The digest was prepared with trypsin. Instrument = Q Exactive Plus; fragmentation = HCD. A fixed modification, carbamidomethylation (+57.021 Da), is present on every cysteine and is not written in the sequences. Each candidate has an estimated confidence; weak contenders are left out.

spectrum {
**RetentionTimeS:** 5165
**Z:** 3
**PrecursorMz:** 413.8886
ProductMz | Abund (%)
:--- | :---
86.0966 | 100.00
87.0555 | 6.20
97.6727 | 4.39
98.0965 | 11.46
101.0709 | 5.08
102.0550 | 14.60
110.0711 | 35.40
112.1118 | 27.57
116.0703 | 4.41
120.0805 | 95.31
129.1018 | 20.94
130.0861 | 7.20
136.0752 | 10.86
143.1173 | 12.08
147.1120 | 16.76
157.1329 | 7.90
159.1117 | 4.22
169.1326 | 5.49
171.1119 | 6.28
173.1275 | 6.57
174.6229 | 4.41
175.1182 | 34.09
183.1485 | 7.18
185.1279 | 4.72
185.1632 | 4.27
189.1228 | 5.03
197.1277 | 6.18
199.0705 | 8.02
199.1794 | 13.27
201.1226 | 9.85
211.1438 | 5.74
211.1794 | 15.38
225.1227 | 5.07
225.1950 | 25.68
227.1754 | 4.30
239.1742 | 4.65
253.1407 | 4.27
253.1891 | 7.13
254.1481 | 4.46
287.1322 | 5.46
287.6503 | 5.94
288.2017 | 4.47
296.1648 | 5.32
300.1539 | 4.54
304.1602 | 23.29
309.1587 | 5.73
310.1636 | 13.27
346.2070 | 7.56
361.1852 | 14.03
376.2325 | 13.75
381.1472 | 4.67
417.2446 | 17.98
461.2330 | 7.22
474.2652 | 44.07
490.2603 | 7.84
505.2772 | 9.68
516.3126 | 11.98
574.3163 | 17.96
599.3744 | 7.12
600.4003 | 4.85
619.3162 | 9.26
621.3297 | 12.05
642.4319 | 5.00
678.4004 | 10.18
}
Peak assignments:
mz,ion
175.1182,y1 +R
304.1602,y2 +E
417.2446,y3 +I
474.2652,y4 +G
621.3297,y5 +F
239.1742,b2 +[+26.0157]-VL
376.2325,b3 +H
505.2772,b4 +E
253.1407,b4^2+
619.3162,b5 +N
310.1636,b5^2+
287.1322,y2-NH3
98.0965,a1
211.1794,a2
143.1173,GI-CO internal
171.1119,GI internal
300.1539,GIE internal
381.1472,HEN internal
86.0966,immonium L/I
87.0555,immonium N
102.0550,immonium E
110.0711,immonium H
120.0805,immonium F
Top candidate: [+26.0157]-VLHENFGIER, 85% or something unlisted, 15%
Calculated mass: 1238.6408 Da | Precursor mass error: +2.6 ppm | Cleavages seen: 8 of 9 | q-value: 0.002 | Measured neutral mass: 1238.644 Da | Order taken from the database: V1-L2